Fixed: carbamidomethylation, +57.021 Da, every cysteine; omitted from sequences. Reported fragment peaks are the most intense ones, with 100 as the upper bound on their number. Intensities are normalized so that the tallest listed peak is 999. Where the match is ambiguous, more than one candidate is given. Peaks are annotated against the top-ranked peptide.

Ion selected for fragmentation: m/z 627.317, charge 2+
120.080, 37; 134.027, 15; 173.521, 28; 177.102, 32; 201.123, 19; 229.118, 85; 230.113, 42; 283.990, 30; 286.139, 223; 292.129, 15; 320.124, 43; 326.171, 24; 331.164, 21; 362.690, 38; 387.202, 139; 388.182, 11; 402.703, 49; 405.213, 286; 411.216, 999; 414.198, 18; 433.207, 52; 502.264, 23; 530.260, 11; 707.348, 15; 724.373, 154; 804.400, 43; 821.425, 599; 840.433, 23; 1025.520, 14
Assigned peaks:
230.113	y2
414.198	y4
724.373	y7
362.690	y7^2
821.425	y8
411.216	y8^2
1025.520	y10
229.118	b2
286.139	b3
433.207	b4
530.260	b5
840.433	b8
707.348	y7-17
804.400	y8-17
402.703	y8-17^2
201.123	a2
405.213	a4
502.264	a5
320.124	internal DGF
120.080	imm(F)
Possible identities:
1. LDGFPPGRPSPN (prob. 0.99)
PTMs: none; Elemental formula: C56H84N16O17; Calculated mass: 1252.6200 Da; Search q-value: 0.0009; Source protein: Extracellular matrix protein 1 (ECM1, F6QYS3); Observed mass: 1252.619 Da; Termini: one end was not made by the enzyme; Residues the ladder does not order: L1-D2, P6-R8, P9-S10, P11-N12

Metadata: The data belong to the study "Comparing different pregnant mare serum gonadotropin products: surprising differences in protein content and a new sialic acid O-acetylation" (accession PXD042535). The sample was taken from Equus caballus. Proteins were digested with trypsin. For these measurements the instrument was Q Exactive.